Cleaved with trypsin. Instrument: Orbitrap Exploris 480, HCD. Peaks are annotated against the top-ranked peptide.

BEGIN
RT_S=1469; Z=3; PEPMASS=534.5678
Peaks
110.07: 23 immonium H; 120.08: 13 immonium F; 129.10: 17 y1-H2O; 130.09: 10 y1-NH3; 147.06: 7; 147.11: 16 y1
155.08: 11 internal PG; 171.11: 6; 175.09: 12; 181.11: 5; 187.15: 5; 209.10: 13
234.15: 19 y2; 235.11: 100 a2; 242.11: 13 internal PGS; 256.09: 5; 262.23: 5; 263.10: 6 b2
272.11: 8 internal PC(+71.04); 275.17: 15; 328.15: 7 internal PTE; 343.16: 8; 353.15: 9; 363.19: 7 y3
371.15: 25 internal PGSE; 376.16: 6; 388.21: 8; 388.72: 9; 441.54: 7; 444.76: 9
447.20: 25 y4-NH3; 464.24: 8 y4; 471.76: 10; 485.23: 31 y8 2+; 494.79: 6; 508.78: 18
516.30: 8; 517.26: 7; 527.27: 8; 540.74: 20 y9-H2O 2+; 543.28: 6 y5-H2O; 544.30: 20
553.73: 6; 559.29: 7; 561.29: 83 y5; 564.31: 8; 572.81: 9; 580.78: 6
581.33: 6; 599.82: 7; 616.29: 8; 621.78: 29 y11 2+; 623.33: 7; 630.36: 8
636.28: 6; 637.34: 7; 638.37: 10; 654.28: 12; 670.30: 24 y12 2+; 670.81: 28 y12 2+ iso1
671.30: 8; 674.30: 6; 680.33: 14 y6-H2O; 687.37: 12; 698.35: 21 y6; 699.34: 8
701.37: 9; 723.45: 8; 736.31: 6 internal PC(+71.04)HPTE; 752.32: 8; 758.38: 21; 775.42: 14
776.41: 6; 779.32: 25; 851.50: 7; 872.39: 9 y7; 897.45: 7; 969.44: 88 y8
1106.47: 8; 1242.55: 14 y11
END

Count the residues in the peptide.
Residues: 14.

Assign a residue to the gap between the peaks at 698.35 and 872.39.
Subtraction gives 174.04, which matches the residue mass of cysteine (C) with propionamide (174.05).

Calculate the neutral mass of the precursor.
From (m/z − 1.00728) × 3 we get 1600.682 Da.

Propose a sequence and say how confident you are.
DFPGSEPC(+71.04)HPTESK
ID confidence: 90%
Other possibilities: nothing close

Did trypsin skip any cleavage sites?
Count: 0.